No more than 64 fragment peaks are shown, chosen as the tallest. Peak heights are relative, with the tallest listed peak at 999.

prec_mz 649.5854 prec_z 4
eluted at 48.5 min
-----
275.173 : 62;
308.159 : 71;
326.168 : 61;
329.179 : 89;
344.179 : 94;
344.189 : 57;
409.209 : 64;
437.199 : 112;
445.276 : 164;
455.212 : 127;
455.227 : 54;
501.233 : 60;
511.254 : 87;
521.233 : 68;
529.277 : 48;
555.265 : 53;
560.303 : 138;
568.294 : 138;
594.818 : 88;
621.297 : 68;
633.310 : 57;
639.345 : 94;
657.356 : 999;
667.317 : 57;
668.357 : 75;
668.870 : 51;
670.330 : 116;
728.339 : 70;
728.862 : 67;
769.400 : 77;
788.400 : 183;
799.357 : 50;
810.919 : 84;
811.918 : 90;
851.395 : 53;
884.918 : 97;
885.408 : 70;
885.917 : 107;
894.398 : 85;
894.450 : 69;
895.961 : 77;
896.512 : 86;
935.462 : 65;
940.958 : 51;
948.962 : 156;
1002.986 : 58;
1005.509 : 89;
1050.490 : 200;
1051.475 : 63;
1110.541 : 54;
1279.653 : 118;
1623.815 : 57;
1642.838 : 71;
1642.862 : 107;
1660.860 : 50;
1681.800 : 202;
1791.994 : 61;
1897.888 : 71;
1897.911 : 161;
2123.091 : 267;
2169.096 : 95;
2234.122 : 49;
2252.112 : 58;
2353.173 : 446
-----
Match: ELTELLKSPENYKDFMPDGLQK (0.99)
Mods: none
Molecular formula: C116H183N27O38S
Theoretical neutral mass: 2594.2938 Da
Cleavages seen: 15 of 21
Protein match: SRPBCC family protein (D1631_08195, A0A3M7TEG5)
Protein positions: 16-37
Organism: Chryseobacterium nematophagum
Observed mass: 2594.312 Da
Assigned peaks: y2 at 275.173 | b3-H2O at 326.168 | y6^2 at 329.179 | b3 at 344.179 | y4 at 445.276 | b4-H2O at 455.212 | internal PDGLQ at 511.254 | internal NYKD at 521.233 | y5 at 560.303 | b5-H2O at 568.294 | y6-H2O at 639.345 | y6 at 657.356 | y12^2 at 728.339 | y7 at 788.400 | y15^2 at 884.918 | b15-NH3^2 at 895.961 | b8-H2O at 896.512 | y8 at 935.462 | y16^2 at 948.962 | y17^2 at 1005.509 | y9 at 1050.490 | b14-H2O at 1642.838 | b14 at 1660.860 | y14 at 1681.800 | y18 at 2123.091 | y19-H2O at 2234.122 | y19 at 2252.112 | y20 at 2353.173

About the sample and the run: Organism: Chryseobacterium nematophagum. Enzyme used for proteolysis: trypsin. Mass spectrometer: timsTOF HT.